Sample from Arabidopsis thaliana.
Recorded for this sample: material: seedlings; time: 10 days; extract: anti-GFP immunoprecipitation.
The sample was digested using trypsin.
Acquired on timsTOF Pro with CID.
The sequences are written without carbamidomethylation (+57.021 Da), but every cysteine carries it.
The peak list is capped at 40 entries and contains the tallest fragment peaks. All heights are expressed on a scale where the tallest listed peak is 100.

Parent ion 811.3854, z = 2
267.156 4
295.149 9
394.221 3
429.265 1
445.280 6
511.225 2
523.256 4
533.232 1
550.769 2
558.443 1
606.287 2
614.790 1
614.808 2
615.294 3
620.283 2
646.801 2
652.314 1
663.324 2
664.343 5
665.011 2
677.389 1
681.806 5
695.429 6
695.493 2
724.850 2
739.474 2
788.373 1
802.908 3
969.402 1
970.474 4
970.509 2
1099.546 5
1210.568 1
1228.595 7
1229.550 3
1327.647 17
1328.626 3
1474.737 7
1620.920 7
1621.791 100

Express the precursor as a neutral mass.
1620.756 Da [(m/z − 1.00728) × 2].

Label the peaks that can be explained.
y4+ (445.280), y6+ (695.429), y8+ (970.474), y9+ (1099.546), y10+ (1228.595), y10++ (614.790), y11+ (1327.647), y12+ (1474.737), b2+ (295.149), b3+ (394.221), b4+ (523.256), b5+ (652.314), b11++ (681.806), y10-H2O+ (1210.568), y10-NH3++ (606.287), a2+ (267.156), p+ (1621.791)

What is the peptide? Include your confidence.
FFVEECDHIQGIK - confident

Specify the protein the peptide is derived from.
Protein misato homolog 1 (At4g37190, A0A654FWA6), residues 203 to 215 (other genes whose proteins hold it: 3).

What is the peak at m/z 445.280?
The peak at m/z 445.280 belongs to y4+, i.e. the last 4 residues (QGIK), charge 1+.

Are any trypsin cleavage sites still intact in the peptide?
It has none.